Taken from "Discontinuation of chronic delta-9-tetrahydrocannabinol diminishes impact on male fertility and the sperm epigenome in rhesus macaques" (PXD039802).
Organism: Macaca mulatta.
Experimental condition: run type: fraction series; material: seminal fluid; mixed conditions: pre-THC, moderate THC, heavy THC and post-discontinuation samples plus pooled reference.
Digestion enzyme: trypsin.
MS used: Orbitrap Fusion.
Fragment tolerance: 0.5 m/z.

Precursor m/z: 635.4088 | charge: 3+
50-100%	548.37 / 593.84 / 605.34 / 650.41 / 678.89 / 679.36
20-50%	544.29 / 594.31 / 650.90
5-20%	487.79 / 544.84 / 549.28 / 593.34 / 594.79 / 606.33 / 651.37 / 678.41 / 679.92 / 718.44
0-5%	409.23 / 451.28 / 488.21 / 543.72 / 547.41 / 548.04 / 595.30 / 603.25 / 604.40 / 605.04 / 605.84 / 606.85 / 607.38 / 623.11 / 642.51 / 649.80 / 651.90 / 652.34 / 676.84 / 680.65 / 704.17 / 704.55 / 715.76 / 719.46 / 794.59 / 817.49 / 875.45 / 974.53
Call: [+304.2071]-TLSPTAVLVLGPK[+304.2071] (high, 99%)
Precursor mass error: +2.2 ppm; Bond coverage: 7 of 12; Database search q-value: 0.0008; Stretches of unproven order: T1-S3, P4-A6, P12-K13
Interpreted peaks: 678.89 = b11²⁺; 548.37 = y2; 593.84 = b9²⁺; 605.34 = y3; 650.90 = b10²⁺; 544.29 = b8²⁺; 549.28 = y2 iso1; 718.44 = y4; 487.79 = b7²⁺; 649.80 = y10²⁺; 719.46 = y4 iso1; 875.45 = b6; 974.53 = b7